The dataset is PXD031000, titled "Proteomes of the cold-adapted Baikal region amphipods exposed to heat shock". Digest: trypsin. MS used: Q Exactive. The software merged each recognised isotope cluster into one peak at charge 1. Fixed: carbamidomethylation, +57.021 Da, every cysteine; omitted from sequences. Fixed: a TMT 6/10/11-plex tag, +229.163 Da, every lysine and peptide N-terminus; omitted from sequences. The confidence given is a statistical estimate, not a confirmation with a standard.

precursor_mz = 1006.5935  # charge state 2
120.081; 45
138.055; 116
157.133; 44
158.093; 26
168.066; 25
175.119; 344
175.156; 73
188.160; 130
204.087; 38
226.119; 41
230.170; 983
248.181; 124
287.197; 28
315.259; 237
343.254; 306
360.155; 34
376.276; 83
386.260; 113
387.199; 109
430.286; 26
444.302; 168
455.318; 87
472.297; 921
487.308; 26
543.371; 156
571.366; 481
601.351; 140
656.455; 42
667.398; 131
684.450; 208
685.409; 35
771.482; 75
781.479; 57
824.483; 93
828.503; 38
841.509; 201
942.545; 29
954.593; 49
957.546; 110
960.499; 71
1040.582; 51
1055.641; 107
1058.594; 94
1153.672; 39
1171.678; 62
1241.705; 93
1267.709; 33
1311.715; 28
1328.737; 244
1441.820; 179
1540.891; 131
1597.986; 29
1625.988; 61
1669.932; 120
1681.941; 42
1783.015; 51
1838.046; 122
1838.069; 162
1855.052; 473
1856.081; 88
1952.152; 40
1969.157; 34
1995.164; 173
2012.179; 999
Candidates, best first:
- LEVISGETLPKPDR	0.99
Theoretical neutral mass: 2011.1719 Da
Termini: one end was not made by the enzyme
Identified fragments: y1-NH3+ 158.093; y1+ 175.119; whole tag 230.170; a1+ 315.259; b1+ 343.254; y3+ 387.199; a2+ 444.302; int. PK 455.318; b2+ 472.297; a3+ 543.371; b3+ 571.366; a4+ 656.455; int. PKPD 667.398; b4+ 684.450; b5+ 771.482; y5-NH3+ 824.483; b6+ 828.503; y5+ 841.509; y6+ 954.593; b7+ 957.546; b8-H2O+ 1040.582; y7+ 1055.641; b8+ 1058.594; b9-H2O+ 1153.672; b9+ 1171.678; y9+ 1241.705; y10-NH3+ 1311.715; y10+ 1328.737; y11+ 1441.820; y12+ 1540.891; a11+ 1597.986; b11+ 1625.988; y13+ 1669.932; b13+ 1838.069; p+ 2012.179